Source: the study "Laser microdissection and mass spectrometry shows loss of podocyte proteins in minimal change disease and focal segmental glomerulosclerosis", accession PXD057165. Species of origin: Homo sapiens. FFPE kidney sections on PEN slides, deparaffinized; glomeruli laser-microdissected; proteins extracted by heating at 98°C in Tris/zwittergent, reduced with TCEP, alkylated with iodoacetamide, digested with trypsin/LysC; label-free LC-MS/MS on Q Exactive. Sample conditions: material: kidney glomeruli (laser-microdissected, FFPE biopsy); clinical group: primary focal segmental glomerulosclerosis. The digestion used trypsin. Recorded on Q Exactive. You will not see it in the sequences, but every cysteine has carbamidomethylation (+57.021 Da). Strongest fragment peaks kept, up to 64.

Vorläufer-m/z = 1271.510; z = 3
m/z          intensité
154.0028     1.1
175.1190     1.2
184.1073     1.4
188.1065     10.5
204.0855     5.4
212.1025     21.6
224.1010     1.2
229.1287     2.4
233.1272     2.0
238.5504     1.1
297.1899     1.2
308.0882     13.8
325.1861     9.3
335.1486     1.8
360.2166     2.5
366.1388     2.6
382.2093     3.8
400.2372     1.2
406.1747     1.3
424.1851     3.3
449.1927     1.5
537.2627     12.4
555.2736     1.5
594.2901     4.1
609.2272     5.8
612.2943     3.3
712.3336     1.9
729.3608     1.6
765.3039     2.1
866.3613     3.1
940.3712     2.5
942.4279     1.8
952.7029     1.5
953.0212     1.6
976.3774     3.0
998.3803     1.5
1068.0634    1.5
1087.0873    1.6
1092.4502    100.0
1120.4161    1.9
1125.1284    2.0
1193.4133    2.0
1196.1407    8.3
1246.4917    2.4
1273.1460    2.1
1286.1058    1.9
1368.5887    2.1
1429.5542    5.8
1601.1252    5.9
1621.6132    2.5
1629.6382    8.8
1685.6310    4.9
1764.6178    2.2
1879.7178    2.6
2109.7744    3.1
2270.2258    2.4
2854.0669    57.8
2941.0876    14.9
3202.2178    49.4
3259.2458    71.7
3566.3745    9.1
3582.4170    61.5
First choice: ETPNLGPYSPCVLCACN[Deamidated]GHSETCDPETGVCNCR - very weak, 25%; or something unlisted - moderate, 75%
Neutral mass: 3811.508 Da
Annotation:
175.1190 y1
184.1073 internal-PN-CO
212.1025 internal-PN
325.1861 internal-PNL
335.1486 y2
382.2093 internal-PNLG
424.1851 b4-H2O
449.1927 y3
537.2627 b5-H2O
555.2736 b5
594.2901 b6-H2O
609.2272 y4
612.2943 b6
765.3039 y6
866.3613 y7
942.4279 b9-NH3
1092.4502 y9
1601.1252 y27^2
1629.6382 y28^2
2854.0669 y24
2941.0876 y25
3582.4170 y31